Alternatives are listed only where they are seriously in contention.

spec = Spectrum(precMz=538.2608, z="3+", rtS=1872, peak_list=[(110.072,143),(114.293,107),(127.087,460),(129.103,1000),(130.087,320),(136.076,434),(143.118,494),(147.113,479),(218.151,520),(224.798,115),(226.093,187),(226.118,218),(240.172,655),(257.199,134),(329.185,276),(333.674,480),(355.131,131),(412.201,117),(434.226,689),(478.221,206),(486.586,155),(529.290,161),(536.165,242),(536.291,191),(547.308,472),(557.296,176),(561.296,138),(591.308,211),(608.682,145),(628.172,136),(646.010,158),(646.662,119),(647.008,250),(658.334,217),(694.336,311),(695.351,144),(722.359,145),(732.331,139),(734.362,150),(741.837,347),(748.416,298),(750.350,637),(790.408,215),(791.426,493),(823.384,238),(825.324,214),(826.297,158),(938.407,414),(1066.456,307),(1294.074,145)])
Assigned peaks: y1-H2O = 129.10, y1-NH3 = 130.09, Imm-Y = 136.08, y1 = 147.11, y2 = 218.15, y3-H2O = 329.19, y4 = 434.23, y5-H2O = 529.29, y5 = 547.31, y6-NH3 = 658.33, b5 = 694.34, y12-NH3 2+ = 741.84, y12 2+ = 750.35, y7 = 790.41, b6 = 823.38, b7 = 938.41, b8 = 1066.46
Assignment: LC[Carbamidomethyl]RTYEDQLSEAK
Match confidence: very strong
Competing matches: -
Calculated mass: 1611.7563 Da
Precursor mass error: +2.7 ppm
Matched intensity: 49%
Protein's organism: Anolis carolinensis
Measured neutral mass: 1611.761 Da
Residues whose order the peaks leave open: C2-Y5, S10-E11

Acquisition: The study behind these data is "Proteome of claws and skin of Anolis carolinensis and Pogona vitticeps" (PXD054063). The study covers Anolis carolinensis and Pogona vitticeps. The study tests whether genes linked to claws (hair keratin homologs and epidermal differentiation complex genes EDYM1 and EDCCs) are expressed as proteins in lizard claws. Claws or claw-bearing toes and skin of the green anole and bearded dragon were compared by shotgun proteomics. Proteolysis was carried out with trypsin. Instrument: Orbitrap Exploris 480 (fragmentation by HCD).